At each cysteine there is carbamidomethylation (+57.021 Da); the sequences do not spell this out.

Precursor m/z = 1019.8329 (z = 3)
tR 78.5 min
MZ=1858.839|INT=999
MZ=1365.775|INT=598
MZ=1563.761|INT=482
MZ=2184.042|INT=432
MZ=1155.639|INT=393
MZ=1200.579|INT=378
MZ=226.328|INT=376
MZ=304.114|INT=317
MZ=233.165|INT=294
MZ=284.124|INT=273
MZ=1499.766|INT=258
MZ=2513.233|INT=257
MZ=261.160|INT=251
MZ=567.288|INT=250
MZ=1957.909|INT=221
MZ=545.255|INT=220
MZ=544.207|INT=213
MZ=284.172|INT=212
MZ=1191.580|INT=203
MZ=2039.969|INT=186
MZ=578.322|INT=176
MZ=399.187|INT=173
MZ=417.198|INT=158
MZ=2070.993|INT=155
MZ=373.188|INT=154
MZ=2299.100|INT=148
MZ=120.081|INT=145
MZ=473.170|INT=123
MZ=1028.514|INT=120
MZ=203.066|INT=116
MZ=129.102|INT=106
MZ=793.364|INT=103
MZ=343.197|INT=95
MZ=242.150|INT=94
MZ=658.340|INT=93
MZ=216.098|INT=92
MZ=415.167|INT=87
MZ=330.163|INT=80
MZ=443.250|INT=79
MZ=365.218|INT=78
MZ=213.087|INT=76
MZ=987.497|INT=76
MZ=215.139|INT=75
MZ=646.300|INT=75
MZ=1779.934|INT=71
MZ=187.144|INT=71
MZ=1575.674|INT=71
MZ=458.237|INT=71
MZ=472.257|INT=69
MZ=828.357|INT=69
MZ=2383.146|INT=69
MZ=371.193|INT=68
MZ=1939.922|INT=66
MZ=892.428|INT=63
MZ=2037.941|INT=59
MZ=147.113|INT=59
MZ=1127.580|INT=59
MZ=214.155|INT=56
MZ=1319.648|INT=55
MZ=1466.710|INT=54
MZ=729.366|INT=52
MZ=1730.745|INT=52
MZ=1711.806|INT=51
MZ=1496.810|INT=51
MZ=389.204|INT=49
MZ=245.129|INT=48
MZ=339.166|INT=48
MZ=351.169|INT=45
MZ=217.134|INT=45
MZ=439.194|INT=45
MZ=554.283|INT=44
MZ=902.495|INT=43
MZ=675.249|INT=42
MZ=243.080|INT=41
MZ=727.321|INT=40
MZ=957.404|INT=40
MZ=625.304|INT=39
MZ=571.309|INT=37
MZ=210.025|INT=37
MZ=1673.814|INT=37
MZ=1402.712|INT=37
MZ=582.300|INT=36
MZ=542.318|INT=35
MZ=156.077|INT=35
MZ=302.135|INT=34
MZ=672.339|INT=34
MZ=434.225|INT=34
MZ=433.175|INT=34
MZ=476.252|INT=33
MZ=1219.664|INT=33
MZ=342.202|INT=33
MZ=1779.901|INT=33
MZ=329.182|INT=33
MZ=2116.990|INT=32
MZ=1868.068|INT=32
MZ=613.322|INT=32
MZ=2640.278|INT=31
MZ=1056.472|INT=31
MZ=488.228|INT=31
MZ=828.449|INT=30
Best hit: SDTLQITDLLVPGSREEFVETCPGEHK
Confidence in the match: confident, 99%
Modified residues: only the fixed ones
Elemental formula: C131H209N35O47S
Theoretical neutral mass: 3056.4761 Da
Intensity explained: 44%
Bond coverage: 15 of 26
Protein match: Microtubule-associated protein 2 (Map2, P15146)
Residues: 1259-1285
Species: Rattus norvegicus
Neutral mass: 3056.477 Da
Order taken from the database: S1-D2, D8-L9, P12-F18, E20-T21, P23-E25
Peak labels:
y1: 147.113
y2: 284.172
y5: 567.288
y6: 727.321
y8: 957.404
y9: 1056.472
y16: 1858.839
y17: 1957.909
y18: 2070.993
y20: 2299.100
y21^2: 1200.579
y22: 2513.233
b2: 203.066
b3: 304.114
b4: 417.198
b5: 545.255
b6: 658.340
b9: 987.497
y1-H2O: 129.102
y21-H2O^2: 1191.580
b4-H2O: 399.187
a4: 389.204
int TL-CO: 187.144
int LQ-CO: 214.155
int TL: 215.139
int LQ: 242.150
int PGE: 284.124
int DTL: 330.163
int DLL: 342.202
int TLQ: 343.197
int ITDL: 443.250
imm. F: 120.081
Likely also present: FLSQPFQVAEVFTGHM(ox)GK [z=2] - b2 261.160, y3 351.169, b4 476.252, y4 488.228, y6 646.300, y7 793.364, y12 1319.648, y13 1466.710, y14 1563.761

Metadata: Organism(s): Rattus norvegicus. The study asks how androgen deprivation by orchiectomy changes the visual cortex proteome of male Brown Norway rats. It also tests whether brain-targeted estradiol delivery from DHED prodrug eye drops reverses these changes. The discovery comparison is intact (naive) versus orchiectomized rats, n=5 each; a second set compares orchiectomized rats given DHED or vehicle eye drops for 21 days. Experimental condition: strain: Brown Norway; material: visual cortex. The protein sample was treated with trypsin for digestion. Run on Orbitrap Exploris 480.